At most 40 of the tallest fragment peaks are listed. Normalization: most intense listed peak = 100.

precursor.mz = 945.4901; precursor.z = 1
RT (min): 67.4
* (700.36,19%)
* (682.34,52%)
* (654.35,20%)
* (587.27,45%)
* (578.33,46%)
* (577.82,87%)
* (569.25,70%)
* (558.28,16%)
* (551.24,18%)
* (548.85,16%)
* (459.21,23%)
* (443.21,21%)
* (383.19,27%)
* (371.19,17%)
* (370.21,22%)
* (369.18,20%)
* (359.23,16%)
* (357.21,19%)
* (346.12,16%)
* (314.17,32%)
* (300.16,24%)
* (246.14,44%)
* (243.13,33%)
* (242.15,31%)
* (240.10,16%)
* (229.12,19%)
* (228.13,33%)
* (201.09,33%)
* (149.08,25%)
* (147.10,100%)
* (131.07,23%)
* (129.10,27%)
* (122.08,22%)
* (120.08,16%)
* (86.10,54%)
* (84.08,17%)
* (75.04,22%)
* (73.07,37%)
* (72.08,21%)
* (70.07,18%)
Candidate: AELEGSIQV - almost certain, 99%
Modifications: none | Formula: C40H68N10O16 | Mass error: +1.4 ppm | Matched intensity: 38% | Bond coverage: 5 of 8 | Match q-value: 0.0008 | Protein's organism: Homo sapiens | Precursor neutral mass: 944.483 Da
Peak assignments:
246.14 → y2
359.23 → y3
201.09 → b2
314.17 → b3
443.21 → b4
587.27 → b6
700.36 → b7
228.13 → y2-H2O
569.25 → b6-H2O
682.34 → b7-H2O
300.16 → int LEG
72.08 → imm V
86.10 → imm L/I

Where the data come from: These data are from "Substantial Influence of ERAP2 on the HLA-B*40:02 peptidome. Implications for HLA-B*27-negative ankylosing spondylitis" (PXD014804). The sample was prepared from Homo sapiens. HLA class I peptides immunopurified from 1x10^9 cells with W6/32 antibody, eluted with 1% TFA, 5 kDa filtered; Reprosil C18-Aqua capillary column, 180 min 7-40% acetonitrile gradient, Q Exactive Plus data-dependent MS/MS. Experimental condition: strain: HMy2.C1R transfected with HLA-B*40:02; material: B lymphoblastoid cells; extract: HLA class I-bound peptides (W6/32 immunoaffinity, acid elution). Take into account that no protease digestion was applied to these peptides. The technique used to fragment the peptides was HCD.